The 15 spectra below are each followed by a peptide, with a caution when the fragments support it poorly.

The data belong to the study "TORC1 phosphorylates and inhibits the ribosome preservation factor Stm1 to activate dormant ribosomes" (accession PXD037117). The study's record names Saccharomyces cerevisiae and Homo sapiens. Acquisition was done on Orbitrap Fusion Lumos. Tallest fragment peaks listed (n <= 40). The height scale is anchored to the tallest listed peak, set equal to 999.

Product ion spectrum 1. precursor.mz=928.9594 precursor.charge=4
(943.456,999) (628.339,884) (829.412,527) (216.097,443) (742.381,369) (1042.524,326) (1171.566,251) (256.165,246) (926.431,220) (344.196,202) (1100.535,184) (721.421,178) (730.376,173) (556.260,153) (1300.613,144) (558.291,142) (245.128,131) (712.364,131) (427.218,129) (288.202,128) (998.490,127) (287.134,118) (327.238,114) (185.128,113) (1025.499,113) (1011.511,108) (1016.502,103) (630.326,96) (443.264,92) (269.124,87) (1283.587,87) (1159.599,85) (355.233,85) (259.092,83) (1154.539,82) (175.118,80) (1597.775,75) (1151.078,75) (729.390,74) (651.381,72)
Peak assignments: nothing assigned
First choice: none found
Observed mass: 3711.808 Da

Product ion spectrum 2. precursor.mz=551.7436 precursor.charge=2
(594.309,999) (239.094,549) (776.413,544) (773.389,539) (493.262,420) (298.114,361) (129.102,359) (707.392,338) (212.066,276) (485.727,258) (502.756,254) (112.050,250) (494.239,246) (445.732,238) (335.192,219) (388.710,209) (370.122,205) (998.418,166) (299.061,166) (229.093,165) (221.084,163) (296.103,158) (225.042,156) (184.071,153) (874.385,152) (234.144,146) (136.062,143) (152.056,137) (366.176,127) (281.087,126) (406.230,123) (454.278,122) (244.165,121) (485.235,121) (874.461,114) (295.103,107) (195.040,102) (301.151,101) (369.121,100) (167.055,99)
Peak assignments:
234.144 → y2 +SK
335.192 → y3 +T
406.230 → y4 +A
493.262 → y5 +S
594.309 → y6 +T
707.392 → y7 +I
874.385 → y8 +S[Phospho]
229.093 → b2 +NN
129.102 → y1-18
776.413 → y8-98
388.710 → y8-98(2+)
445.732 → y9-98(2+)
212.066 → b2-17
298.114 → b3-98
502.756 → precursor-98(2+)
281.087 → internal S[Phospho]I
First choice: NNS[Phospho]ITSATSK
Estimated confidence: 99%
Lower-ranked matches: none found
Intensity explained: 53%
Cleavages seen: 7 of 9
Observed mass: 1101.473 Da

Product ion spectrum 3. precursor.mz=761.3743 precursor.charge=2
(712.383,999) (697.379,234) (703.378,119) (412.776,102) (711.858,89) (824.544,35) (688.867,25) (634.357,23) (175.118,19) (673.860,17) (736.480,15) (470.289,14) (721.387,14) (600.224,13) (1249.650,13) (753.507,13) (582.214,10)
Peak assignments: nothing assigned
First choice: unidentified
Observed mass: 1520.734 Da

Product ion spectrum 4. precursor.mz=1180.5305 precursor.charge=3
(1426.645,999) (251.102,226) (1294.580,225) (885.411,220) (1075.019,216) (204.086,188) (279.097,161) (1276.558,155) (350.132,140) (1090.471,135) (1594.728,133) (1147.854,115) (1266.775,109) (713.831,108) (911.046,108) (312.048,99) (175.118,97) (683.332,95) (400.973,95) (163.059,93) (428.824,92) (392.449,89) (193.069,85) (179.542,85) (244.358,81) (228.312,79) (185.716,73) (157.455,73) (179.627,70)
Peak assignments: nothing assigned
First choice: no peptide assigned
Observed mass: 3538.570 Da

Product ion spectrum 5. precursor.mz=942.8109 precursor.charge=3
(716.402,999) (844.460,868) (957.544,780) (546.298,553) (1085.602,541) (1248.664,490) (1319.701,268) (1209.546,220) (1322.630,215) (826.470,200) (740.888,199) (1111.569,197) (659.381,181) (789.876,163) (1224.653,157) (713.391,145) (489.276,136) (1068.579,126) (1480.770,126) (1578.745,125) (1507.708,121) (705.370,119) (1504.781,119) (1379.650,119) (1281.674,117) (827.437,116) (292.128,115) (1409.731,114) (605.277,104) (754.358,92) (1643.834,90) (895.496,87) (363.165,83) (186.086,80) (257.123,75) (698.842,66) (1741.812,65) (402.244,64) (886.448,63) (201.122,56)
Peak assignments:
402.244 → y3 +NLR
489.276 → y4 +S
546.298 → y5 +G
659.381 → y6 +L
716.402 → y7 +G
844.460 → y8 +Q
957.544 → y9 +L
1085.602 → y10 +Q
1248.664 → y11 +Y
1319.701 → y12 +A
1504.781 → y14 +GQ
201.122 → b2 +IS
713.391 → b6
826.470 → b7 +I
1209.546 → b10 +S[Phospho]TD
605.277 → b10(2+)
1322.630 → b11 +I
1379.650 → b12 +G
1507.708 → b13 +Q
754.358 → b13(2+)
1578.745 → b14 +A
789.876 → b14(2+)
1741.812 → b15 +Y
827.437 → y8-17
1068.579 → y10-17
895.496 → b8-98
1111.569 → b10-98
1224.653 → b11-98
1281.674 → b12-98
1409.731 → b13-98
705.370 → b13-98(2+)
1480.770 → b14-98
740.888 → b14-98(2+)
1643.834 → b15-98
886.448 → b16-98(2+)
186.086 → internal GQ
257.123 → internal GQA
292.128 → internal YQ
363.165 → internal QAY
First choice: ISVEQRIS[Phospho]TDIGQAYQLQGLGSNLR
Estimated confidence: 85%
Lower-ranked matches: ISVEQRIST[Phospho]DIGQAYQLQGLGSNLR, 10%
Intensity explained: 99%
Cleavages seen: 16 of 24
Observed mass: 2825.411 Da

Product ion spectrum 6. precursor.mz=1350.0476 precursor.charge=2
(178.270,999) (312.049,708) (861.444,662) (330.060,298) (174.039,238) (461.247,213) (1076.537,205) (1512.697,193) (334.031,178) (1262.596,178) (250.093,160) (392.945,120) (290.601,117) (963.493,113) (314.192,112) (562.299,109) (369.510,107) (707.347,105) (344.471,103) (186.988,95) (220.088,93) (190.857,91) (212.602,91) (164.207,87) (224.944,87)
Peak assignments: nothing assigned
First choice: not identified
Observed mass: 2698.081 Da

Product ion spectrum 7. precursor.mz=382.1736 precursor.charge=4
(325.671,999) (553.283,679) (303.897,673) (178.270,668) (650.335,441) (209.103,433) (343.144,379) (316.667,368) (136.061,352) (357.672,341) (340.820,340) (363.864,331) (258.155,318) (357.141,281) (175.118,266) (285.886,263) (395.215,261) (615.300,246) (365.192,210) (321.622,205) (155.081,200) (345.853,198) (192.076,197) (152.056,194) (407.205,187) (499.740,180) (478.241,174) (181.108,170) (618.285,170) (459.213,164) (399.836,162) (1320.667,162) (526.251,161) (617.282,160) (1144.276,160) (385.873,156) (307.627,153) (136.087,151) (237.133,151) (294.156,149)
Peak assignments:
175.118 → y1 +R
459.213 → y3 +HM[Oxidation]
617.282 → y5 +GT
357.672 → y6(2+) +P
407.205 → y7(2+) +V
209.103 → b2 +AH
357.141 → b6(2+)
258.155 → y2-64
395.215 → y3-64
553.283 → y5-64
650.335 → y6-64
325.671 → y6-64(2+)
478.241 → b5-98
615.300 → b6-98
181.108 → a2
First choice: AHS[Phospho]ISHVPGTHM[Oxidation]R
Estimated confidence: 55%
Lower-ranked matches: AHSIS[Phospho]HVPGTHM[Oxidation]R, 45%
Observed mass: 1524.665 Da

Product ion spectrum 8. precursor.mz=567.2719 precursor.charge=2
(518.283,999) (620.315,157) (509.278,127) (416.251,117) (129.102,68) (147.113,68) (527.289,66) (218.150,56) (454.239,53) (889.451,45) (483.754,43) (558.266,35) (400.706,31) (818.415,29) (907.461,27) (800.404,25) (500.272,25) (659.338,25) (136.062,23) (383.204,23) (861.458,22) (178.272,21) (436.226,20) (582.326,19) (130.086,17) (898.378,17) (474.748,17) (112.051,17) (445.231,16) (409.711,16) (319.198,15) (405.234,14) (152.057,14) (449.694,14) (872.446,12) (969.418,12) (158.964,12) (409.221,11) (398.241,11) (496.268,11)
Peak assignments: nothing assigned
First choice: unidentified
Observed mass: 1132.529 Da

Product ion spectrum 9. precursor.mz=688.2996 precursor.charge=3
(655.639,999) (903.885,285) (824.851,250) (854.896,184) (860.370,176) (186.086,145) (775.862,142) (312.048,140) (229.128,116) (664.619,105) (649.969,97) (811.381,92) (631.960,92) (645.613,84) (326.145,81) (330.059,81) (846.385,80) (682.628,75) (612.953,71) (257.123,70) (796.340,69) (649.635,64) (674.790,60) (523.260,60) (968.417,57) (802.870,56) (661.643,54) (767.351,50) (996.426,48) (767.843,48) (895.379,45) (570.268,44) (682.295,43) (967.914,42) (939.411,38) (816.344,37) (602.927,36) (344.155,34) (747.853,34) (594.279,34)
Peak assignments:
523.260 → y4
674.790 → y11(2+)
796.340 → y13(2+) +GW
824.851 → y14(2+) +G
860.370 → y15(2+) +A
903.885 → y16(2+) +S
939.411 → y17(2+) +A
967.914 → y18(2+) +G
645.613 → y18(3+)
996.426 → y19(2+) +G
664.619 → y19(3+)
186.086 → b3 +AGG
257.123 → b4 +A
344.155 → b5 +S
775.862 → y14-98(2+)
816.344 → y14-17(2+)
811.381 → y15-98(2+)
854.896 → y16-98(2+)
895.379 → y16-17(2+)
326.145 → b5-18
229.128 → a4
655.639 → precursor-98(3+)
682.295 → precursor-18(3+)
682.628 → precursor-17(3+)
968.417 → y18(2+)+i
First choice: AGGASAGGWGSSRS[Phospho]RDNSFR
Estimated confidence: 40%
Lower-ranked matches: AGGASAGGWGSS[Phospho]RSRDNSFR, 30%; AGGASAGGWGS[Phospho]SRSRDNSFR, 25%; AGGASAGGWGSSRSRDNS[Phospho]FR, 5%
Observed mass: 2061.877 Da

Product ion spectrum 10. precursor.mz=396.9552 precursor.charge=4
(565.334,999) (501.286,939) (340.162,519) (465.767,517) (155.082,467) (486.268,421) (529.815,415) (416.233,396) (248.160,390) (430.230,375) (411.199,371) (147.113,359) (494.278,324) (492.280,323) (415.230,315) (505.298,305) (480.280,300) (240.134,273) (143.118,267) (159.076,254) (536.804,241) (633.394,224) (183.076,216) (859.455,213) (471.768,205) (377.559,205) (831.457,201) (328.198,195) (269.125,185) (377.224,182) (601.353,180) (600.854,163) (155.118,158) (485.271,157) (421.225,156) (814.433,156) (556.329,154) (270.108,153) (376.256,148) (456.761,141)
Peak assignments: nothing assigned
First choice: none found
Observed mass: 1583.792 Da

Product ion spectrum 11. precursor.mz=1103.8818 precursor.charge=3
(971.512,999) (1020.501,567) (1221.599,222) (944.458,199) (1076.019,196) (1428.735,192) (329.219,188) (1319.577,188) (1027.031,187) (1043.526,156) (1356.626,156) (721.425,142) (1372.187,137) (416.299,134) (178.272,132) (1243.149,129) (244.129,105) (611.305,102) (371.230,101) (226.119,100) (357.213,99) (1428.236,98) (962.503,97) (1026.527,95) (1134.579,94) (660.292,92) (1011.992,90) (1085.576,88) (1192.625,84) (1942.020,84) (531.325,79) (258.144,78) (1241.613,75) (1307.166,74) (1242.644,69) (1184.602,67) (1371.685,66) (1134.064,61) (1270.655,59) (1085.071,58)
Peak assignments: nothing assigned
First choice: unknown
Observed mass: 3308.624 Da

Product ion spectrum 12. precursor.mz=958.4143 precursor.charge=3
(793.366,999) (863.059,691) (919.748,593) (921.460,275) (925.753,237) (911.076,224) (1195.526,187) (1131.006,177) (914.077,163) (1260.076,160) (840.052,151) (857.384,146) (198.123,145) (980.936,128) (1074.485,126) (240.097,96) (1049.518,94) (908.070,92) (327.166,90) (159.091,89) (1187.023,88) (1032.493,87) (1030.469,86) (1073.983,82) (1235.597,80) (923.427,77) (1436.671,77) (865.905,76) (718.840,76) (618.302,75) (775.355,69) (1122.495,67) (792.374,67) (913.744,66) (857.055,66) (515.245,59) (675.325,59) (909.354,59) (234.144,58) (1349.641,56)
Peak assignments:
234.144 → y2 +SK
793.366 → y8
921.460 → y9 +K
1049.518 → y10 +Q
1235.597 → y11 +W
618.302 → y11(2+)
1349.641 → y12 +N
675.325 → y12(2+)
1436.671 → y13 +S
718.840 → y13(2+)
792.374 → y14(2+) +F
865.905 → y15(2+) +F
923.427 → y16(2+) +D
980.936 → y17(2+) +D
1030.469 → y18(2+) +V
1073.983 → y19(2+) +S
1131.006 → y20(2+) +N
1195.526 → y21(2+) +E
840.052 → y22(3+) +K
775.355 → y8-18
1032.493 → y10-17
1122.495 → y20-17(2+)
1187.023 → y21-17(2+)
515.245 → b5-98
925.753 → precursor-98(3+)
159.091 → imm(W)
1074.485 → y19(2+)+i
First choice: S[Phospho]TSKENSVDDFFSNWQKPSSNSSSK
Estimated confidence: 40%
Lower-ranked matches: STS[Phospho]KENSVDDFFSNWQKPSSNSSSK, 30%; ST[Phospho]SKENSVDDFFSNWQKPSSNSSSK, 30%
Observed mass: 2872.221 Da

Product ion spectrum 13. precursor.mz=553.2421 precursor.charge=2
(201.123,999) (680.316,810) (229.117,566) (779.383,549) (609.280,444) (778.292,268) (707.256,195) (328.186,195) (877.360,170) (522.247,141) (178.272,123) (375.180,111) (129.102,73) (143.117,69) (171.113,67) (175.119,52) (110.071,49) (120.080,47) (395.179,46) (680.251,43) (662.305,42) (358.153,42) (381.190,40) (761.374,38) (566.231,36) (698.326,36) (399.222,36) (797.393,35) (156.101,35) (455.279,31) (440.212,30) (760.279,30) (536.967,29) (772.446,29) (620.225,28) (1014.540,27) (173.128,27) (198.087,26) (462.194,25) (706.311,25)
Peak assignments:
175.119 → y1 +R
620.225 → y4 +FMS[Phospho]
707.256 → y5 +S
778.292 → y6 +A
877.360 → y7 +V
229.117 → b2 +DI
328.186 → b3 +V
399.222 → b4 +A
375.180 → y3-98
522.247 → y4-98
609.280 → y5-98
680.316 → y6-98
760.279 → y6-18
779.383 → y7-98
201.123 → a2
143.117 → internal VA-28
171.113 → internal VA
120.080 → imm(F)
First choice: DIVASFMS[Phospho]R
Estimated confidence: 99%
Lower-ranked matches: none found
Intensity explained: 84%
Cleavages seen: 5 of 8
Observed mass: 1104.470 Da

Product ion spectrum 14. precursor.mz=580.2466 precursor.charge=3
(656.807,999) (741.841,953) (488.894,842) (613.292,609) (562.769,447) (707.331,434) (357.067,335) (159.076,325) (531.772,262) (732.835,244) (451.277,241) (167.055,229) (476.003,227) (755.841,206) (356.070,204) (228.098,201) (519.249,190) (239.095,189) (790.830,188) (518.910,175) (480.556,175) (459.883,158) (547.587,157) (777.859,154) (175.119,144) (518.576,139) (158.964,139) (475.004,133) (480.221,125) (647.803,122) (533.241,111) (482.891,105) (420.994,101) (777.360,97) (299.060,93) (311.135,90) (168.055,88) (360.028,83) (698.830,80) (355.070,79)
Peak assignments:
175.119 → y1 +R
519.249 → y9(2+)
562.769 → y10(2+) +S
613.292 → y11(2+) +T
656.807 → y12(2+) +S
707.331 → y13(2+) +T
790.830 → y14(2+) +S[Phospho]
159.076 → b2 +SA
647.803 → y12-18(2+)
741.841 → y14-98(2+)
777.360 → y15-98(2+)
228.098 → b3-98
547.587 → precursor-98(3+)
777.859 → y15-98(2+)+i
First choice: SAS[Phospho]TSTSTSTSTNRDR
Estimated confidence: 95%
Lower-ranked matches: none found
Intensity explained: 51%
Cleavages seen: 7 of 15
Observed mass: 1737.718 Da

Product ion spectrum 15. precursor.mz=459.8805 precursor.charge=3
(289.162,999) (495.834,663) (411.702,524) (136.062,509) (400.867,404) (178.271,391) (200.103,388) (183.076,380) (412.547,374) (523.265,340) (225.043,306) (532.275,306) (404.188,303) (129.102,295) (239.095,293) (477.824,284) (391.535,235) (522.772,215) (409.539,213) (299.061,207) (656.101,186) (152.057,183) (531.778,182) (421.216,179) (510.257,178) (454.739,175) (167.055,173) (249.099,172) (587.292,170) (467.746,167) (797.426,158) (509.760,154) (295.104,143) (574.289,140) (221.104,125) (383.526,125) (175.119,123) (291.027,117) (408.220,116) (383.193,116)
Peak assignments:
175.119 → y1 +R
289.162 → y2 +N
404.188 → y3 +D
200.103 → b2 +AQ
408.220 → y7-98(2+)
183.076 → b2-17
First choice: AQQHTS[Phospho]IKDNR
Estimated confidence: 50%
Lower-ranked matches: AQQHT[Phospho]SIKDNR, 45%
Observed mass: 1376.620 Da